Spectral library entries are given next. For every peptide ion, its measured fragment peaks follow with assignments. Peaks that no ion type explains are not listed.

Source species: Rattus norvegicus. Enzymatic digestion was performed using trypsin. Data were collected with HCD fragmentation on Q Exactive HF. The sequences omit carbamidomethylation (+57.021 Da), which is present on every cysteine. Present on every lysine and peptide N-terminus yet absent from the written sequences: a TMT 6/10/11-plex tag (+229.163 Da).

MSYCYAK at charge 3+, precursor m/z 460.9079
133.043 307 immonium C(cam)
136.076 999 immonium Y
230.171 576 whole tag
376.276 795 y1
447.315 373 y2
448.247 209 b2
610.377 122 y3
611.301 191 b3
771.339 83 b4
Confidence: fairly confident

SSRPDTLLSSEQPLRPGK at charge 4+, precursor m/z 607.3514
230.170 479 whole tag
280.672 97 b3++
376.278 117 y1
386.711 999 b5++
448.793 90 y6++
512.827 309 y7++
530.352 357 y3
543.307 101 b3-NH3
620.865 84 y9++
621.367 111 y9++ isotope
628.340 88 b10-H2O++
664.380 298 y10++
701.877 277 b11++
720.922 155 y11++
721.421 179 y11++ isotope
765.907 157 b12++
827.994 515 y13++
Confidence: confident

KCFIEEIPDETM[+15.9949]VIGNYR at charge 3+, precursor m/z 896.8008
175.119 46 y1
213.088 37 internal PD
230.170 86 whole tag
342.130 38 internal PDE
447.769 71 b3++
504.311 105 b4++
509.248 103 y4
568.832 207 b5++
622.330 72 y5
623.809 41 y11-CH4SO++
633.353 999 b6++
655.808 116 y11++
689.895 597 b7++
721.403 53 y6
795.938 85 b9++
804.441 37 y7-CH4SO
860.454 50 b10++
868.443 23 y7
875.472 409 precursor-CH4SO+++
890.792 30 precursor-H2O+++
905.486 48 y8-CH4SO
969.486 37 y8
984.504 44 b12++
1034.532 85 y9-CH4SO
1098.533 84 y9
1136.665 25 b5
1149.557 35 y10-CH4SO
1213.551 31 y10
1246.609 361 y11-CH4SO
1310.609 270 y11
1378.782 95 b7
Confidence: confident

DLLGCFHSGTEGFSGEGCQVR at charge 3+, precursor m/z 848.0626
110.072 999 immonium H
120.081 286 immonium F
175.119 207 y1
230.171 449 whole tag
536.778 434 b7++
580.294 437 b8++
599.798 171 b9-H2O++
608.803 176 b9++
619.302 261 y5
628.388 164 b4
650.326 164 b10-H2O++
659.322 169 b10++
752.358 174 b12++
788.423 375 b5
805.354 263 y7
842.391 248 precursor-NH3+++
892.395 331 y8
907.496 213 a6
935.489 657 b6
1096.486 536 y10
1225.523 243 y11
1383.606 446 y13
1470.631 451 y14
Confidence: confident

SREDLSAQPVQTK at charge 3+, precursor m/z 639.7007
101.071 126 immonium Q
230.171 504 whole tag
325.187 75 internal QPV
359.189 326 b4++
376.276 395 y1
401.254 222 y5++
456.278 74 b2-NH3
459.250 113 b6++
477.324 360 y2
494.771 152 b7++
558.797 999 b8++
588.356 150 y3-NH3
605.383 716 y3
633.696 90 precursor-H2O+++
634.023 273 precursor-NH3+++
656.854 223 b10++
704.449 199 y4
720.891 126 b11++
801.508 771 y5
900.462 70 b6-NH3
960.525 82 a7
988.529 190 b7
1088.595 163 a8
1116.583 396 b8
Confidence: confident